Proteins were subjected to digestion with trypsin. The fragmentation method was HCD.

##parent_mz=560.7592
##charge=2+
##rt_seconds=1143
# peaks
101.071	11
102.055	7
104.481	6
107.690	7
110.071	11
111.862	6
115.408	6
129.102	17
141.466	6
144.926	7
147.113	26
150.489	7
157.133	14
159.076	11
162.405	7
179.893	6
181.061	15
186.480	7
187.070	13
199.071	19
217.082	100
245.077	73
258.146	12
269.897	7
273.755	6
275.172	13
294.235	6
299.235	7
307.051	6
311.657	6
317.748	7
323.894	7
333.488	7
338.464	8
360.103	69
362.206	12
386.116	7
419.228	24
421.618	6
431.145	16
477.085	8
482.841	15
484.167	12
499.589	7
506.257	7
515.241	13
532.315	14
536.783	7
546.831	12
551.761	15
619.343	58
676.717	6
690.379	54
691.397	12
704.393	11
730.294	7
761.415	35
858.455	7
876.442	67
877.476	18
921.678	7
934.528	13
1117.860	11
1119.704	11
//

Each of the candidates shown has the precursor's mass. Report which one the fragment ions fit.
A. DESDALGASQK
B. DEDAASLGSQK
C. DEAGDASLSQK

Answer: B
Ion types: b and y; matched: 5 for A, 12 for B and 5 for C.

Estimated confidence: very high, 99%
What each peak is: 101.071 (immonium Q) | 102.055 (immonium E) | 129.102 (y1-H2O) | 147.113 (y1) | 159.076 (internal-AS) | 187.070 (internal-DA) | 217.082 (a2) | 245.077 (b2) | 258.146 (y2-NH3) | 275.172 (y2) | 360.103 (b3) | 362.206 (y3) | 419.228 (y4) | 431.145 (b4) | 484.167 (b5-H2O) | 532.315 (y5) | 551.761 (precursor-H2O²⁺) | 619.343 (y6) | 690.379 (y7) | 761.415 (y8) | 876.442 (y9)